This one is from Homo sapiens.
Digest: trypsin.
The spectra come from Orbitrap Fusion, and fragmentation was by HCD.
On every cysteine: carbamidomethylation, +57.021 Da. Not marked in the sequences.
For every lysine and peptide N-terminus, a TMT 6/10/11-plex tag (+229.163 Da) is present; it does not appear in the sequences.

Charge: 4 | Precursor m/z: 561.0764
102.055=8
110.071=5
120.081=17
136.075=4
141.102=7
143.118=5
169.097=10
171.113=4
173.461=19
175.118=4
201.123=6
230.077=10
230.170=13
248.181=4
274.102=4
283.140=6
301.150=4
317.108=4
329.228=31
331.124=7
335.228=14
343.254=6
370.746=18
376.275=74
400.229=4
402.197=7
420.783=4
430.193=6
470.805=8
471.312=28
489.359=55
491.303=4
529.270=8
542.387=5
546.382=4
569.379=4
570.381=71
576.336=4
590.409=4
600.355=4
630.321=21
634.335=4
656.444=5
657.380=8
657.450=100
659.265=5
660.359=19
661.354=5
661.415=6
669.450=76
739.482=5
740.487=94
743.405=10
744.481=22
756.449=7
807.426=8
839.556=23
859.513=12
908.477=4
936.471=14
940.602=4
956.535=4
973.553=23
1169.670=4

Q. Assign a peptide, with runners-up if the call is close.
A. LGAVVAVTGDGVNDSPALK (prob. 0.99)

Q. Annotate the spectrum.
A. {"141.102": "PA-CO internal", "143.118": "AV-CO internal", "169.097": "PA internal", "171.113": "AV internal", "201.123": "VT internal", "230.077": "ND internal", "230.170": "intact tag", "274.102": "TGD internal", "317.108": "NDS internal", "329.228": "y4++", "331.124": "TGDG internal", "343.254": "b1", "376.275": "y1", "471.312": "b3", "489.359": "y2", "542.387": "y3-H2O", "570.381": "b4", "657.450": "y4", "669.450": "b5", "740.487": "b6", "744.481": "y5", "839.556": "b7", "859.513": "y6", "940.602": "b8", "973.553": "y7", "1169.670": "b11"}

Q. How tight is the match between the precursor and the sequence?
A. Calculation gives m/z 561.0768, hence an error of -0.8 ppm.

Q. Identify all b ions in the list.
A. b1, b3, b4, b5, b6, b7, b8 and b11.